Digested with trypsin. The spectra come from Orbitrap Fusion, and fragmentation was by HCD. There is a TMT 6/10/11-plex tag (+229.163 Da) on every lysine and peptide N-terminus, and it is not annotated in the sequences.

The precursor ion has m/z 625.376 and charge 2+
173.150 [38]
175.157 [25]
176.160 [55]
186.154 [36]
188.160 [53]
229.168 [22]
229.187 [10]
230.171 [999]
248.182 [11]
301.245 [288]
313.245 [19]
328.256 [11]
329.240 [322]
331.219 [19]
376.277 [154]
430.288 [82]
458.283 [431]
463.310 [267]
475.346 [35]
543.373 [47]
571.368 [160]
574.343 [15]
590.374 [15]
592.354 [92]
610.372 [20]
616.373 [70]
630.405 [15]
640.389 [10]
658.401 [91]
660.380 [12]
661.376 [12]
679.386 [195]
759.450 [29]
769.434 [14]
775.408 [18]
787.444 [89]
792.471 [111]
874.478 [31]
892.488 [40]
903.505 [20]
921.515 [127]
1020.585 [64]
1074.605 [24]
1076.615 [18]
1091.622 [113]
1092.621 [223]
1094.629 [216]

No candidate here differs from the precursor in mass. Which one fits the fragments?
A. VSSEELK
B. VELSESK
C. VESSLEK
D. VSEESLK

Candidate B, VELSESK. Matched b and y ions per candidate: 4 for A, 12 for B, 6 for C and 4 for D.

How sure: secure, 99%
Interpreted peaks: 230.171 (intact tag), 458.283 (b2), 329.240 (b1), 301.245 (a1), 463.310 (y2), 679.386 (y4), 571.368 (b3), 376.277 (y1), 921.515 (y6), 792.471 (y5), 592.354 (y3), 658.401 (b4), 787.444 (b5), 430.288 (a2), 616.373 (p-18^2), 543.373 (a3), 874.478 (b6), 759.450 (a5), 903.505 (y6-18), 574.343 (y3-18), 630.405 (a4), 769.434 (b5-18), 661.376 (y4-18), 640.389 (b4-18)